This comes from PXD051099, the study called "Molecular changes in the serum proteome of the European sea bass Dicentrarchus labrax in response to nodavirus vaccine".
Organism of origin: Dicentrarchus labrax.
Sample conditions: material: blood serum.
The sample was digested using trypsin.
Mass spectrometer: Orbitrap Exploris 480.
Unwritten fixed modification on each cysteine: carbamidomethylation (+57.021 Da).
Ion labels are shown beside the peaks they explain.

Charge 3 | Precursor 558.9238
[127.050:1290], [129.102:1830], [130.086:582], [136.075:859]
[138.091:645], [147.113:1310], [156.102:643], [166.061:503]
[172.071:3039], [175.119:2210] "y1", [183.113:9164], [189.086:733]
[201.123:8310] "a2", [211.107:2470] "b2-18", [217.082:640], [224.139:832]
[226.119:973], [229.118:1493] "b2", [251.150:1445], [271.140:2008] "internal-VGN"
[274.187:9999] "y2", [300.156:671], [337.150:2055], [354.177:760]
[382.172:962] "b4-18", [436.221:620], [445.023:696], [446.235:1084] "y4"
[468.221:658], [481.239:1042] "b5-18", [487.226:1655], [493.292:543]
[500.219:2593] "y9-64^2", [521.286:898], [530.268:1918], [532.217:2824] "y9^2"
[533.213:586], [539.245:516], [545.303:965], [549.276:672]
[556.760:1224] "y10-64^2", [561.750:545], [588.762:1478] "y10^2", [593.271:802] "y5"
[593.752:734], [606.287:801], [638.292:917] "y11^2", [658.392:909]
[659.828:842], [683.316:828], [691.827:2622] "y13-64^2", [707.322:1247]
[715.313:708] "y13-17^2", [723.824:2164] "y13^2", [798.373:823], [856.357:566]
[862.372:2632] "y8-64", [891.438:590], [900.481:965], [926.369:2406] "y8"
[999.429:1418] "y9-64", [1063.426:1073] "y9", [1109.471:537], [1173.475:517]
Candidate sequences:
1. EVGNVLHGEM(ox)M(ox)GDVR (0.99)
Mass error: -0.3 ppm; Matched intensity: 52%; Backbone bonds with an ion: 9 of 14; Protein's organism: Dicentrarchus labrax